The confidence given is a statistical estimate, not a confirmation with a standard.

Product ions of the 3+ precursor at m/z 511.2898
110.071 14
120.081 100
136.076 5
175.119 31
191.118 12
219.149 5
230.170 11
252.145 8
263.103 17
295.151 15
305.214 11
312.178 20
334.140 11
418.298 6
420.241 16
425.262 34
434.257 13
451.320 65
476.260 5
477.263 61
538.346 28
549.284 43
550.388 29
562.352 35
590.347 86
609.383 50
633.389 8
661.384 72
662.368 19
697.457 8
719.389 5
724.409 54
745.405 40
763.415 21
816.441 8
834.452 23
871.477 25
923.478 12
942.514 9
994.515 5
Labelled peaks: 175.12 -> y(1) +R, 312.18 -> y(2) +H, 425.26 -> y(3) +I, 538.35 -> y(4) +L, 609.38 -> y(5) +A, 724.41 -> y(6) +N[+0.9840], 871.48 -> y(7) +F, 942.51 -> y(8) +A, 420.24 -> b(1) +[+304.2071]-D, 477.26 -> b(2) +G, 590.35 -> b(3) +L, 661.38 -> b(4) +A, 923.48 -> b(6) +FN[+0.9840], 994.52 -> b(7) +A, 295.15 -> y(2)-NH3, 562.35 -> a(3), 633.39 -> a(4), 263.10 -> FN[+0.9840] internal, 334.14 -> AFN[+0.9840] internal, 110.07 -> imm H, 120.08 -> imm F, 305.21 -> whole tag
Potential peptides: {"[+304.2071]-DGLAFN[+0.9840]ALIHR": "99%"}
Mods: a TMTpro tag on the N-terminus and deamidation on N6
Theoretical neutral mass: 1530.8479 Da
Explained intensity: 69%
Cleavages seen: 10 of 10
Residues the ladder does not order: none

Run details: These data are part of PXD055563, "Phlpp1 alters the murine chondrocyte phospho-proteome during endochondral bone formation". The sample was sourced from Mus musculus. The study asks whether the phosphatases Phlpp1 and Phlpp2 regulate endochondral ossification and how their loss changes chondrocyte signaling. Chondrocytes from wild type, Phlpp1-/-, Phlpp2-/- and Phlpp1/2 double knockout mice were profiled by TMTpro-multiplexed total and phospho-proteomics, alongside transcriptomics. Experimental condition: material: chondrocytes; extract: total protein (unenriched); fraction: 05. enzyme=trypsin. Instrument | Orbitrap Fusion Lumos.